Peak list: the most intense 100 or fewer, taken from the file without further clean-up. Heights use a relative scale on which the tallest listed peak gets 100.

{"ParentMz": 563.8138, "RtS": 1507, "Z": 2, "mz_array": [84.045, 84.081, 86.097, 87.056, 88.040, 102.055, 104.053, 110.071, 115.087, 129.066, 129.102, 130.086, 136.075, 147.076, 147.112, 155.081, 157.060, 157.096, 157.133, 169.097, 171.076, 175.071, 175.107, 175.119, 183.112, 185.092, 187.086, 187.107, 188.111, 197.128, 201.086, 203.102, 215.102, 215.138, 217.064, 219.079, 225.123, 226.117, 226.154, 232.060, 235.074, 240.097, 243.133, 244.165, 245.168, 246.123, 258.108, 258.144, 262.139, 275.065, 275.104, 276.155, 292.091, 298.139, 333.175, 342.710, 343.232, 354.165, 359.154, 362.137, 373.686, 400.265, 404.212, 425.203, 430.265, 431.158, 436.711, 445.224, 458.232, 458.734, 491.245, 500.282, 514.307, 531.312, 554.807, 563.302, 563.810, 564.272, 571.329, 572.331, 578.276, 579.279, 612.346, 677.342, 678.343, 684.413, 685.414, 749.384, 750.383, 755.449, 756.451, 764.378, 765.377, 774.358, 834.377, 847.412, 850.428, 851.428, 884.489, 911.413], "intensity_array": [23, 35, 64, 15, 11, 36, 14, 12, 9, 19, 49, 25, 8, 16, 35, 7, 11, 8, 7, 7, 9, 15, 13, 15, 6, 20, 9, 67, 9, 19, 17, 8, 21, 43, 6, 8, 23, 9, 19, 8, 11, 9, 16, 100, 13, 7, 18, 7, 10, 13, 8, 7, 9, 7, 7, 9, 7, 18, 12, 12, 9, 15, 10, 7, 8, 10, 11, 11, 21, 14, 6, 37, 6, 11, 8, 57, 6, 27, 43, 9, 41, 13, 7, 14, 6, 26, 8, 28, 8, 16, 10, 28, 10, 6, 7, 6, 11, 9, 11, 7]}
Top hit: ELEALGNPKR, probability 0.99
Modified residues: none; Calculated mass: 1125.6142 Da; Precursor mass error: -1.0 ppm; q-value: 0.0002; Source protein: Isochorismatase domain containing 2 (ISOC2, A0A671WEM9); Residues: 91-100; Neutral mass: 1125.613 Da; Order taken from the database: E1-L2, P8-K9
Peaks accounted for: 84.045 -> Imm-E-H2O, 84.081 -> Imm-K-NH3, 86.097 -> Imm-L/I, 87.056 -> Imm-N, 102.055 -> a1+, 175.119 -> y1+, 215.138 -> a2+, 225.123 -> b2-H2O+, 243.133 -> b2+, 342.710 -> y6++, 354.165 -> b3-H2O+, 400.265 -> y3+, 425.203 -> b4-H2O+, 514.307 -> y4+, 554.807 -> prec-H2O++, 563.810 -> prec++, 571.329 -> y5+, 572.331 -> y5+ M+1, 684.413 -> y6+, 685.414 -> y6+ M+1, 755.449 -> y7+, 756.451 -> y7+ M+1, 884.489 -> y8+

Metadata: Organism(s): Sparus aurata. The sample: material: liver; trial: overcrowding; time: 54 days. Protease for the digest: trypsin. The peptides were measured on Q Exactive.